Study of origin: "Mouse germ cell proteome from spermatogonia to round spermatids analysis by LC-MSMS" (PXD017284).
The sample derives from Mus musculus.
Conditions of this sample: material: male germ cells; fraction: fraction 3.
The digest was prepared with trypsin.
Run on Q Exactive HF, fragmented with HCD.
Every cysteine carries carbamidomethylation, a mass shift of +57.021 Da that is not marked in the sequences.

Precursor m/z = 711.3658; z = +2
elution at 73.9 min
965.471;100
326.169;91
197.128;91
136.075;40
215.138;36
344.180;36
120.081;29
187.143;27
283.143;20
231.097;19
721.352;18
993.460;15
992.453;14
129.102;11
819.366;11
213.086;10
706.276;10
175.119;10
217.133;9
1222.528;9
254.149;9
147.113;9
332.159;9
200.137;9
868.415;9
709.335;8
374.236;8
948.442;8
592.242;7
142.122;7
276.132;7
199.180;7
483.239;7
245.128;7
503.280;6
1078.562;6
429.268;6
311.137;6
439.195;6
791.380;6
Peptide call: ITEIPFSMENLK, 99%
Modified residues: none
Theoretical neutral mass: 1420.7272 Da
Error: -7.1 ppm
Share of listed intensity explained: 73%
Cleavages seen: 8 of 11
Peak assignments: y1 at 147.11, y3 at 374.24, y4 at 503.28, y6 at 721.35, y7 at 868.42, y8 at 965.47, y8++ at 483.24, y9 at 1078.56, b2 at 215.14, b3 at 344.18, y1-H2O at 129.10, y8-NH3 at 948.44, b2-H2O at 197.13, b3-H2O at 326.17, a2 at 187.14, int(TE-H2O) at 213.09, int(PF-CO) at 217.13, int(TE) at 231.10, int(PF) at 245.13, int(PFS) at 332.16, int(PFSME) at 592.24, F immonium at 120.08